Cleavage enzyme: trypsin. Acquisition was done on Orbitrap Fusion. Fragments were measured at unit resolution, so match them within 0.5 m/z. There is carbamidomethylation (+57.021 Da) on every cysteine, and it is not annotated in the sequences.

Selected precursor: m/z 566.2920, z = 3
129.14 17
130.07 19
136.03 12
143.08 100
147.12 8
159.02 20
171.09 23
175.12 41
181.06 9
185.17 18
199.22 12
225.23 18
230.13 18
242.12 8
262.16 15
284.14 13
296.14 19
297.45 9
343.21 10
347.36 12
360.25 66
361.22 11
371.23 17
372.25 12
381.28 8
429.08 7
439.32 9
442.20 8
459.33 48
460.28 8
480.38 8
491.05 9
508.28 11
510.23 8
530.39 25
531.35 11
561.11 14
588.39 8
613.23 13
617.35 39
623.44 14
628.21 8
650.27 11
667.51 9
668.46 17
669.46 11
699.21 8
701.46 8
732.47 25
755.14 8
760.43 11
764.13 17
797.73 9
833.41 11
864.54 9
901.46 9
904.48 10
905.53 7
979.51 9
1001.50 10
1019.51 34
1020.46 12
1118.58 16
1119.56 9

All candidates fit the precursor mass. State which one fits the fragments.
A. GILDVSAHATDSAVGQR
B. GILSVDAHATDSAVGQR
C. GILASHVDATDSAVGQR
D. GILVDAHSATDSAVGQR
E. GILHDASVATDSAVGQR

GILASHVDATDSAVGQR, option C.

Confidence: confident
Fragment assignments: a2+ (143.08) | b2+ (171.09) | y1+ (175.12) | y4++ (230.13) | b3+ (284.14) | y3-NH3+ (343.21) | y3+ (360.25) | y3+ isotope (361.22) | y4+ (459.33) | y4+ isotope (460.28) | y10++ (510.23) | y5+ (530.39) | y5+ isotope (531.35) | y6+ (617.35) | y12++ (628.21) | y7+ (732.47) | y15-H2O++ (755.14) | y15++ (764.13) | y8+ (833.41) | b9+ (864.54) | y9+ (904.48) | y9+ isotope (905.53) | y10-H2O+ (1001.50) | y10+ (1019.51) | y10+ isotope (1020.46) | y11+ (1118.58) | y11+ isotope (1119.56)